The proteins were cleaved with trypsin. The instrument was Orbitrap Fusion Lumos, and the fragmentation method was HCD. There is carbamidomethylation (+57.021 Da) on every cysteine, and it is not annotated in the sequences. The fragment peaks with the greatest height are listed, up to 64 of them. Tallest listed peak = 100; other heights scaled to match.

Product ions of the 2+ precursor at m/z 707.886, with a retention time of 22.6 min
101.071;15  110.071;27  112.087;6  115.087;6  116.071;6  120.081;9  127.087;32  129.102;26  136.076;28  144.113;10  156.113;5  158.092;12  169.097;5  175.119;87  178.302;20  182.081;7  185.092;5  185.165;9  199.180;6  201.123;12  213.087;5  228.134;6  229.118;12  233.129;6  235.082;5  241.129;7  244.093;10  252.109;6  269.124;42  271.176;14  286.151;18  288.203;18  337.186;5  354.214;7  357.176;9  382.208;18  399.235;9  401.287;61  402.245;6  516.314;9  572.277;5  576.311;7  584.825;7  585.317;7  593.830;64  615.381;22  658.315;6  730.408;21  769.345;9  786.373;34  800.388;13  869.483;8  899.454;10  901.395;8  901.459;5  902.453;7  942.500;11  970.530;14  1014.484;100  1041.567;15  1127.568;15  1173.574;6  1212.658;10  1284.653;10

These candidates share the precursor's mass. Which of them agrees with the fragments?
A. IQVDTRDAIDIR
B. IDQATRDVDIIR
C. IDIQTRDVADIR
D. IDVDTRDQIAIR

Candidate B. Ion matches (b and y): 5 for A, 13 for B, 5 for C and 5 for D.

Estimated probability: 0.99
Peak identities:
  175.119 y1
  288.203 y2
  401.287 y3
  516.314 y4
  615.381 y5
  730.408 y6
  593.830 y10^2
  229.118 b2
  357.176 b3
  800.388 b7
  899.454 b8
  1014.484 b9
  1127.568 b10
  158.092 y1-17
  271.176 y2-17
  869.483 y7-17
  970.530 y8-17
  1041.567 y9-17
  584.825 y10-18^2
  585.317 y10-17^2
  1284.653 y11-17
  201.123 a2
  244.093 DQ internal
  101.071 imm. Q
  112.087 imm. R-17